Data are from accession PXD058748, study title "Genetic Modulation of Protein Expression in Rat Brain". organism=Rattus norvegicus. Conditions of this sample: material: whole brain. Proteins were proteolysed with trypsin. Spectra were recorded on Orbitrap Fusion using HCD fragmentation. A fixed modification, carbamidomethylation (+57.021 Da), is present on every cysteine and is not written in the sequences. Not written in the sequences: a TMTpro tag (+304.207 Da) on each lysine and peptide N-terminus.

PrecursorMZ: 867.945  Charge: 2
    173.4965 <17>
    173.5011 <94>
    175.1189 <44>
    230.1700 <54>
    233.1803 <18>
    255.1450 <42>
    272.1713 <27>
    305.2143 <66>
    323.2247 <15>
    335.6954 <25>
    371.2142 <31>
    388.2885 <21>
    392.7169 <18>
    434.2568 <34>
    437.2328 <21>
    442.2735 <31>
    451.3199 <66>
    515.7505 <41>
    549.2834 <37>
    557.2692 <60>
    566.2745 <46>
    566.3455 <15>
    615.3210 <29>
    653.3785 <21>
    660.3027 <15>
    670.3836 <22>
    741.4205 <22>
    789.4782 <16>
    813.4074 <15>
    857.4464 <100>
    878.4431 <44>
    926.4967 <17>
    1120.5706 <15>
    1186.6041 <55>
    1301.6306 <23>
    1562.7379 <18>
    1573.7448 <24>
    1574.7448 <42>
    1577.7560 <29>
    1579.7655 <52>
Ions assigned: 175.1189 -> y1 +R | 272.1713 -> y2 +P | 615.3210 -> y6 | 857.4464 -> y8 +LE | 1186.6041 -> y11 +LTD | 1301.6306 -> y12 +D | 434.2568 -> b1 +E | 549.2834 -> b2 +D | 878.4431 -> b5 +LTD | 1120.5706 -> b7 +LE | 255.1450 -> y2-NH3 | 305.2143 -> intact tag
Assignment: EDLTDLEQAGSPR (99%)
PTMs: only the fixed ones; Formula: C66[13C]7H120N18[15N]2O28; Theoretical neutral mass: 1733.8756 Da; From protein: Golgi brefeldin A resistant guanine nucleotide exchange factor 1 (Gbf1, F1M8X9); Order taken from the database: L3-D5, L6-E7, Q8-S11